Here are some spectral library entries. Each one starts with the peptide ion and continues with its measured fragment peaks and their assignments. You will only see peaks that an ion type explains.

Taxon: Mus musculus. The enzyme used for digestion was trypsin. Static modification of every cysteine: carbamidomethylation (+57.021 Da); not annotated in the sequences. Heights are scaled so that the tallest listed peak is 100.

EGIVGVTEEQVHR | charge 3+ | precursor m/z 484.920
102.056 : 19% (a1+) | 110.072 : 34% (imm H) | 129.102 : 100% (VG-CO internal) |
157.097 : 28% (VG internal) | 169.061 : 17% (b2-H2O+) | 175.119 : 87% (y1+) |
187.071 : 27% (b2+) | 201.124 : 15% (VT internal) | 203.103 : 16% (TE-CO internal) |
228.135 : 17% (QV internal) | 231.099 : 19% (TE internal) | 312.177 : 29% (y2+) |
411.247 : 21% (y3+) | 449.723 : 56% (y7++) | 527.766 : 45% (y9++) |
539.305 : 38% (y4+) | 577.307 : 15% (y10++) | 668.347 : 58% (y5+) |
797.392 : 38% (y6+) | 898.437 : 79% (y7+)
Confidence: 0.99

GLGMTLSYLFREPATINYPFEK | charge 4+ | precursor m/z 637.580
120.081 : 17% (imm F) | 129.102 : 17% (y1-H2O+) | 136.076 : 60% (imm Y) |
143.118 : 100% (a2+) | 147.113 : 12% (y1+) | 161.074 : 10% (GM-CO internal) |
171.113 : 30% (b2+) | 187.144 : 35% (TL-CO internal) | 189.069 : 10% (GM internal) |
201.123 : 10% (LS internal) | 215.139 : 11% (TL internal) | 217.133 : 10% (PF-CO internal) |
228.134 : 39% (b3+) | 245.129 : 15% (PF internal) | 258.145 : 11% (y2-H2O+) |
272.106 : 12% (GMT-H2O internal) | 276.155 : 16% (y2+) | 290.116 : 13% (GMT internal) |
374.170 : 21% (PFE internal) | 423.223 : 12% (y3+) | 520.277 : 96% (y4+) |
683.340 : 25% (y5+) | 780.351 : 10% (y6-NH3+) | 797.385 : 52% (y6+) |
806.411 : 11% (y13++) | 910.462 : 9% (y7+) | 944.491 : 12% (y15++) |
979.487 : 13% (y16-NH3++) | 988.002 : 22% (y16++) | 1065.545 : 11% (b10-H2O+)
Confidence: 0.99